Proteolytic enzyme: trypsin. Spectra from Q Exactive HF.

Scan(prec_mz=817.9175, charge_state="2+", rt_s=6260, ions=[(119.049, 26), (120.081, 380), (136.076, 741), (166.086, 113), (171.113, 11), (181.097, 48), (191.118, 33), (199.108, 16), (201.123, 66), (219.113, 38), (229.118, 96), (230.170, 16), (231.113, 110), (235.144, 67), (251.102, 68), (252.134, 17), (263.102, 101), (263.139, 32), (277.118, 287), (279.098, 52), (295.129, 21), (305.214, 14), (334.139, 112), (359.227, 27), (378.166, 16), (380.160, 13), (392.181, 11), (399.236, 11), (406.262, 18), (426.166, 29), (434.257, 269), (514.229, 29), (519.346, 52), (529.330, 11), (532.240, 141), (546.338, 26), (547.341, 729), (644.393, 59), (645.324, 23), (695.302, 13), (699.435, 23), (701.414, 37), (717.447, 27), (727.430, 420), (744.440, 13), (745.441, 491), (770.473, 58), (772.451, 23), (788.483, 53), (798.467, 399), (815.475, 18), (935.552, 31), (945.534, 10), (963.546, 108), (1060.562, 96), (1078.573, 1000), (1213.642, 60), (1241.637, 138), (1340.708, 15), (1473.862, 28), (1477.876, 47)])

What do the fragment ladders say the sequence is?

With m/z 817.9175 and charge 2+, the precursor has a neutral mass of 1633.820 Da.

From the N-terminus, the b series, with one proton (1.007) as its origin:
b1 434.257: +433.250 = E with the terminal +304.21
b2 547.341: +113.084 = L/I
b3 644.393: +97.052 = P
b4 745.441: +101.048 = T
b6 963.546: +218.105 = a gap consistent with A + F
b7 1078.573: +115.027 = D
b8 1241.637: +163.064 = Y
b9 1340.708: +99.071 = V
Difference between MH+ less water and the last b ion: 276.11 = a gap consistent with E + F

These singly charged ions give only part of the sequence: [TMTpro]-ELPT[218.105]DYV[276.11]. Mass does not tell L from I, so L stands for either.

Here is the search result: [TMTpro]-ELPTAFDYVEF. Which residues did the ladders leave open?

The gap of 218.105 is AF, calculated 218.106.
The gap of 276.11 is EF, calculated 276.111.
Whole peptide: calculated 1633.820 Da, measured 1633.820.

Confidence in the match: 99%
Interpreted peaks:
ion	m/z
y1	166.086
y2	295.129
b1	434.257
b2	547.341
b3	644.393
b4	745.441
b6	963.546
b7	1078.573
b8	1241.637
b9	1340.708
y2-H2O	277.118
b2-H2O	529.330
b4-H2O	727.430
b5-H2O	798.467
b6-H2O	945.534
b7-H2O	1060.562
a1	406.262
a2	519.346
a4	717.447
a6	935.552
a8	1213.642
internal PT-CO	171.113
internal PT-H2O	181.097
internal AF-CO	191.118
internal PT	199.108
internal VE-CO	201.123
internal AF	219.113
internal VE	229.118
internal YV-CO	235.144
internal DY-CO	251.102
internal FD	263.102
internal YV	263.139
internal DY	279.098
internal AFD	334.139
internal DYV	378.166
internal YVE	392.181
internal FDY	426.166
internal PTAFD	532.240
internal PTAFDY	695.302
immonium F	120.081
immonium Y	136.076
cleaved tag	305.214